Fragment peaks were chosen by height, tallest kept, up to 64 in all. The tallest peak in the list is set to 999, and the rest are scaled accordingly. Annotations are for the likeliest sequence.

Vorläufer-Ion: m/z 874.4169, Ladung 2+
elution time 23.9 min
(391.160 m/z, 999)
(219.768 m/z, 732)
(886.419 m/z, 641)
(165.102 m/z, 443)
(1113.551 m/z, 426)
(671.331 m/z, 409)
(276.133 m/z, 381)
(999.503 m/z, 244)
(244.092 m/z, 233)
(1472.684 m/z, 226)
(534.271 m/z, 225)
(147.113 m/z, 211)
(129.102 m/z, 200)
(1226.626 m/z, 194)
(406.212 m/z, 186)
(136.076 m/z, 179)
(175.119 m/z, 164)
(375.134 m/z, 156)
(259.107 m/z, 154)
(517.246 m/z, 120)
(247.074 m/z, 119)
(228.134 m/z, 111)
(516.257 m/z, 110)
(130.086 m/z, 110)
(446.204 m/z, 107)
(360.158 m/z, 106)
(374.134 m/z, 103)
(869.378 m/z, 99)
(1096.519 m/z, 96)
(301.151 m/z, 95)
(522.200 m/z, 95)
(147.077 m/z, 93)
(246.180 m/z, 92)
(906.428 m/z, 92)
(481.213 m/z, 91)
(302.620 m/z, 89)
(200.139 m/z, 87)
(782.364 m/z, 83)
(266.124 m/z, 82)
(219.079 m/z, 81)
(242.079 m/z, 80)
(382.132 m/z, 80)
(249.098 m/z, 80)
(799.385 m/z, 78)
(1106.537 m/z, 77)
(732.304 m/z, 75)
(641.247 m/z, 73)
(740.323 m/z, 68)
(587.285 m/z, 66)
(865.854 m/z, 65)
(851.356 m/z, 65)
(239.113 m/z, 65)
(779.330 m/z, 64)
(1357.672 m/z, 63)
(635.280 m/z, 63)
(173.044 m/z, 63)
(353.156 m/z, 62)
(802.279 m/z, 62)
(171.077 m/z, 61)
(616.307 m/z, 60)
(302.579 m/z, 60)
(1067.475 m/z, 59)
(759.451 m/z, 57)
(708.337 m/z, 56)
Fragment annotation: y1 (147.113); y2 (246.180); y3 (406.212); y4 (534.271); y5 (671.331); y6 (799.385); y7 (886.419); y8 (999.503); y9 (1113.551); y10 (1226.626); y11 (1357.672); y12 (1472.684); b2 (276.133); b3 (391.160); b4 (522.200); b5 (635.280); y1-H2O (129.102); y1-NH3 (130.086); y4-H2O (516.257); y4-NH3 (517.246); y6-NH3 (782.364); y9-NH3 (1096.519); b2-NH3 (259.107); b3-NH3 (374.134); b6-NH3 (732.304); internal LN-CO (200.139); internal DM-CO (219.079); internal LN (228.134); internal QD (244.092); internal DM (247.074); internal QH (266.124); internal SQH (353.156); internal DML (360.158); internal QDM (375.134); internal SQHQ (481.213)
Assignment: FQDMLNISQHQC(cam)VK
Estimated confidence: 0.99
Alternative assignments: nothing close
Calculated mass: 1746.8182 Da | Explained intensity: 67% | Cleavages seen: 12 of 13 | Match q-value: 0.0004 | Observed mass: 1746.819 Da | Stretches of unproven order: F1-Q2

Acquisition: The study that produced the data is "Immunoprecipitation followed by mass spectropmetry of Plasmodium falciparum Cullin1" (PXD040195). Species of origin: Plasmodium falciparum 3D7. Experimental condition: material: parasite lysate (asexual erythrocytic stages); genotype: PfCullin-1 GFP knock-in; treatment: GFP-Trap immunoprecipitation; time: asynchronous culture; medium: RPMI 1640-albumax with human erythrocytes; extract: GFP-Trap eluate, in-gel tryptic digest. The digestion used trypsin. Spectra from Q Exactive HF, fragmentation method HCD.